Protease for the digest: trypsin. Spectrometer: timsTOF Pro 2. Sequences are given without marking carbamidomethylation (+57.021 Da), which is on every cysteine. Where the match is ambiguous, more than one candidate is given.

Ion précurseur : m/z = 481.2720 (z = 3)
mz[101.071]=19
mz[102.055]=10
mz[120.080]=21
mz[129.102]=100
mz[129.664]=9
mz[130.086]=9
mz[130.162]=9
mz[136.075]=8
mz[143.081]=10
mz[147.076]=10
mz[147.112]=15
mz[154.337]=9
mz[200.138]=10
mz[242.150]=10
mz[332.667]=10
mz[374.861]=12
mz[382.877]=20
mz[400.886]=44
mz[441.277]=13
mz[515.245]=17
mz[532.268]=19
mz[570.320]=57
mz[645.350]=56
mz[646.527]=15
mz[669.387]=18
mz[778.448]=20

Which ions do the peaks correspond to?
147.112 y1 +K | 532.268 y4 +QEQ | 645.350 y5 +I | 200.138 b2 +KA | 441.277 b4 +QL | 570.320 b5 +E | 669.387 b6 +V | 129.102 y1-H2O | 130.086 y1-NH3 | 515.245 y4-NH3 | 101.071 immonium Q | 102.055 immonium E

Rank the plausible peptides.
KAQLEVQIQEQK
ID confidence: firm

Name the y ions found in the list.
y1, y4 and y5.

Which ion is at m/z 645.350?
Ion: y5. m/z: 645.350. Corresponds to the last 5 residues (IQEQK), charge 1+.

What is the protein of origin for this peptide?
Trichocyst matrix protein (GSPATT00008351001, A0CM55), residues 317 to 328; number of other genes with the same peptide: 11.

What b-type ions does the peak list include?
b2, b4, b5 and b6.